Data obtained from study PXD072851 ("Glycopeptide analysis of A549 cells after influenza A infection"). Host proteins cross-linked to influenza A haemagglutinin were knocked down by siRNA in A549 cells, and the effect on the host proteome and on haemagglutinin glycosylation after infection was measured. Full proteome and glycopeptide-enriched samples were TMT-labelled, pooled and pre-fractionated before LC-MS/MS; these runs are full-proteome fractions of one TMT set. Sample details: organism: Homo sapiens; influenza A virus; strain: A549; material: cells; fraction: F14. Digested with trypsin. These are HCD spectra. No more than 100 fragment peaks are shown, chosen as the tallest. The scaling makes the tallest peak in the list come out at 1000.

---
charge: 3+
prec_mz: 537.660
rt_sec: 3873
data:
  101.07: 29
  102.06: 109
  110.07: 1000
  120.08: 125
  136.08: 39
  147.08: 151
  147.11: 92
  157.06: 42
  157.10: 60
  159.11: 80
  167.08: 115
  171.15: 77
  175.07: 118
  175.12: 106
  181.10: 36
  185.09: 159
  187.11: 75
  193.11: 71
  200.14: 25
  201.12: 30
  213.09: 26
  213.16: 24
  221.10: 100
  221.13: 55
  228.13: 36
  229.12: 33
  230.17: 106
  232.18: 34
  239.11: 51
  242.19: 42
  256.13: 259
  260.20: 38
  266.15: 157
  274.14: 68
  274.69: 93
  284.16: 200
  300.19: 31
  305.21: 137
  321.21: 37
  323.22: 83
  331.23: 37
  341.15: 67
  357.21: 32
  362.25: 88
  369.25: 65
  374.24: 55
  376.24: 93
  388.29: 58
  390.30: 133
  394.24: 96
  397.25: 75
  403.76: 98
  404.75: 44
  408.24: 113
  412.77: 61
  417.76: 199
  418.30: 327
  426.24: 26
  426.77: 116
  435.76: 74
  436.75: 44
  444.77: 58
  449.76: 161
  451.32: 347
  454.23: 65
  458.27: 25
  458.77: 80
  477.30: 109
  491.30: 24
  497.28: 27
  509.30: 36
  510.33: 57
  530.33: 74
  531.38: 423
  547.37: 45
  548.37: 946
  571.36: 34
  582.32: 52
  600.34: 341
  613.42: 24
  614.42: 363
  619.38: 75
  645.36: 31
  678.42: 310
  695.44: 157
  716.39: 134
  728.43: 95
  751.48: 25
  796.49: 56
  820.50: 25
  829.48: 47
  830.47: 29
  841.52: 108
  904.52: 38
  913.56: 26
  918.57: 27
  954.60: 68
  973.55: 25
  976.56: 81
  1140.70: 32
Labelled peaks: 110.07: imm(H), 120.08: imm(F), 221.10: int. HT-H2O, 239.11: int. HT, 274.69: y(2)^2+, 305.21: intact tag, 390.30: a(1), 408.24: b(4)^2+, 418.30: b(1), 449.76: b(5)-H2O^2+, 451.32: y(1), 458.27: y(5)-H2O^2+, 458.77: b(5)^2+, 531.38: b(2), 548.37: y(2), 614.42: b(3)-CH4SO, 678.42: b(3), 695.44: y(3), 751.48: b(4)-CH4SO, 796.49: y(4)
Sequence: [+304.2071]-ILM[+15.9949]HTFPK[+304.2071] (almost certain)
Modified residues: a TMTpro tag on the N-terminus, oxidation on M3 and a TMTpro tag on K8
Formula: C63[13C]14H125N13[15N]4O17S
Calculated monoisotopic mass: 1609.9511 Da
Intensity explained: 46%
From protein: Nucleolar complex protein 3 homolog (NOC3L, Q8WTT2)
Position in protein: 651-658
Measured neutral mass: 1609.958 Da